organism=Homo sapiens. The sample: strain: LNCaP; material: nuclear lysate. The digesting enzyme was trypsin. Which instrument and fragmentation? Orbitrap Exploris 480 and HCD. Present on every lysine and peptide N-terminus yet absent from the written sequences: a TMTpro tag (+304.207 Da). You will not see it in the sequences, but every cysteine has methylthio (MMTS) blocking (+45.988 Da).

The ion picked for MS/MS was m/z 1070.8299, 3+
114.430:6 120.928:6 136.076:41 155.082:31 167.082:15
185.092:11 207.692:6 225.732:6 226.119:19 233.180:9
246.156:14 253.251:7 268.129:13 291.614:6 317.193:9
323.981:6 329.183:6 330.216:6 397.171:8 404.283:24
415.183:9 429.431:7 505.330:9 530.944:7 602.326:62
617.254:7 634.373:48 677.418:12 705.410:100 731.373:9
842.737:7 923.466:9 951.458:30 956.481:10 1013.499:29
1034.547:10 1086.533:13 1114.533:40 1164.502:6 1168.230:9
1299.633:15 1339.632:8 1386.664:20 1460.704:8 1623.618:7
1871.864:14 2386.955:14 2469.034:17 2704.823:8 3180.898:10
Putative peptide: VTEAPCYPGAPSTEASGQTGPQEPTSARA
Probability: 0.98
Also possible: n/a
PTMs: only the fixed ones
Molecular formula: C128[13C]7H213N35[15N]2O49S2
Error: -7.8 ppm
Cleavages seen: 15 of 28
Protein: Alpha-taxilin (TXLNA, P40222)
Species: Homo sapiens
Neutral mass: 3209.468 Da
Identified fragments:
immonium Y 136.076
int PG 155.082
int PS-H2O 167.082
int PS 185.092
int PQ 226.119
y2 246.156
y3 317.193
b1 404.283
int PSTE 415.183
b2 505.330
y6 602.326
b3 634.373
a4 677.418
b4 705.410
y7 731.373
a6 923.466
b6 951.458
y9 956.481
y10 1013.499
a7 1086.533
b7 1114.533
y13 1299.633
b10 1339.632
y14 1386.664
y19 1871.864